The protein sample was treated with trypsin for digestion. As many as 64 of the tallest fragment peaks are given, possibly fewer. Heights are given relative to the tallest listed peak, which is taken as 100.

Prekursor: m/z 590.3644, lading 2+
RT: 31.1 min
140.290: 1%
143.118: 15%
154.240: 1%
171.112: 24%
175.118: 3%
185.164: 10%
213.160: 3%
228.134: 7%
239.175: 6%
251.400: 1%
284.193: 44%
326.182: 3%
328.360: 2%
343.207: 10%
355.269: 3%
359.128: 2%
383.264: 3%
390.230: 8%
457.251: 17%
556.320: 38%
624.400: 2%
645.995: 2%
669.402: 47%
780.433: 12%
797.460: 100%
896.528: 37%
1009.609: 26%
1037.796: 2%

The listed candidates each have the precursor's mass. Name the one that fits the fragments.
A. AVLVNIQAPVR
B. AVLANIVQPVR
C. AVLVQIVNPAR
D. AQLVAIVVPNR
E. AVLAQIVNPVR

Choice C (AVLVQIVNPAR).

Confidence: 99%
What each peak is: 797.460 is y7; 669.402 is y6; 284.193 is b3; 556.320 is y5; 896.528 is y8; 1009.609 is y9; 171.112 is b2; 457.251 is y4; 143.118 is a2; 780.433 is y7-NH3; 343.207 is y3; 185.164 is int. VL-CO; 228.134 is int. VQ; 326.182 is y3-NH3; 355.269 is a4; 383.264 is b4; 175.118 is y1; 213.160 is int. VL; 624.400 is b6